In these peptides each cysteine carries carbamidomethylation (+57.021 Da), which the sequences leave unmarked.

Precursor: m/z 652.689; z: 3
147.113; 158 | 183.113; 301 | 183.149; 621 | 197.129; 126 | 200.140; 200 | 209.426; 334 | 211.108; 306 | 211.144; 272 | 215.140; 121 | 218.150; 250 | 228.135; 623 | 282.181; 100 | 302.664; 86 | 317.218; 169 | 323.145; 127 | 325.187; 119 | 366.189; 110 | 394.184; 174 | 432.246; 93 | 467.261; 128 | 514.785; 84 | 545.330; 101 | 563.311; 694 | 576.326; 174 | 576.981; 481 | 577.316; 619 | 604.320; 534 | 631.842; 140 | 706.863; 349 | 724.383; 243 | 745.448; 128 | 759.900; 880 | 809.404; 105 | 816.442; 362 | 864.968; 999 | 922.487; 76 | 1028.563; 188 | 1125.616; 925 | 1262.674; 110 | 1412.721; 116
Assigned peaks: y1 at 147.113 | int. PL-CO at 183.149 | a2 at 200.140 | b2-NH3 at 211.108 | int. PL at 211.144 | y2 at 218.150 | b2 at 228.135 | int. PLA at 282.181 | y3 at 317.218 | int. GQH at 323.145 | b3 at 325.187 | int. AGQH at 394.184 | y4 at 432.246 | int. PLAGQ at 467.261 | y10++ at 514.785 | y5 at 545.330 | y11++ at 563.311 | y17+++ at 576.981 | y17+++ iso1 at 577.316 | int. PLAGQH at 604.320 | y12++ at 631.842 | y14++ at 724.383 | y7 at 745.448 | y15++ at 759.900 | y16++ at 816.442 | y17++ at 864.968 | y10 at 1028.563 | y11 at 1125.616 | y12 at 1262.674
Interpretation: INPLAGQHPPADSLLDVAK, 99%
Bond coverage: 13 of 18
Source protein: Phosphoglucomutase (pgm, P74643)
Residues: 21-39
Taxon: Synechocystis sp.
Observed mass: 1955.045 Da
Residues whose order the peaks leave open: I1-N2, G6-Q7, P10-D12, S13-L14

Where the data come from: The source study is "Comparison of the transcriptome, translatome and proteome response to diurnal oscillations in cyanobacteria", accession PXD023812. Source species: Synechocystis sp. PCC 6803 substr. GT-I. The sample: strain: PCC 6803 substrain GT-I; material: cells; medium: BG-11; setting: turbidostat photobioreactor, artificial day-night light regime, 7% CO2. Proteolysis: trypsin. MS instrument: Q Exactive HF | fragmentation: HCD.